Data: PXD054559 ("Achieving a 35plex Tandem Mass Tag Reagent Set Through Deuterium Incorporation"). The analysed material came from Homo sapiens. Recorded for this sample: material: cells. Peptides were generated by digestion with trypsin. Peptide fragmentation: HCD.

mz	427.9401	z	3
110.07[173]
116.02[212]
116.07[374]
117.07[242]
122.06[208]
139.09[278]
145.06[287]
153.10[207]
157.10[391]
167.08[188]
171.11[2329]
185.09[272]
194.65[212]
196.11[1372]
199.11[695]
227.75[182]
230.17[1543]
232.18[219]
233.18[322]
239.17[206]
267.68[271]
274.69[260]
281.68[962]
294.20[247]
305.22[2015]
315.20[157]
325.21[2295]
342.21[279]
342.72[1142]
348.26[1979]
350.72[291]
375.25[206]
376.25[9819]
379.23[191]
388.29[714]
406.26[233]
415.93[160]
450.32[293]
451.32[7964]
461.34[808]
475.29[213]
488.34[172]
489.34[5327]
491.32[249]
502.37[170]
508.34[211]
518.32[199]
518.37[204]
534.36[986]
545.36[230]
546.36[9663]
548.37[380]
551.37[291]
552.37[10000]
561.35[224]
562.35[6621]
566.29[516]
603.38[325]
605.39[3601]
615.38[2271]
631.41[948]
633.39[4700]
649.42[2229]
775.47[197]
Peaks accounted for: 451.32 y1 | 552.37 y2 | 649.42 y3 | 325.21 y3^2+ | 376.25 b1 | 489.34 b2 | 546.36 b3 | 633.39 b4 | 534.36 y2-18 | 267.68 y2-18^2+ | 631.41 y3-18 | 775.47 y5-18 | 615.38 b4-18 | 348.26 a1 | 461.34 a2 | 518.37 a3 | 605.39 a4 | 117.07 GS-28 internal | 145.06 GS internal | 157.10 SP-28 internal | 167.08 SP-18 internal | 171.11 LG internal | 185.09 SP internal | 199.11 PT internal | 305.22 tag ion
Plausible peptides:
  [TMTpro]-ALGSPTK[TMTpro]: firm, 99%
Modifications: a TMTpro tag on the N-terminus and a TMTpro tag on K7
Monoisotopic mass: 1280.7949 Da
Error: +2.8 ppm
Explained intensity: 77%
Bonds covered: 6 of 6
Organism: Homo sapiens
Observed mass: 1280.798 Da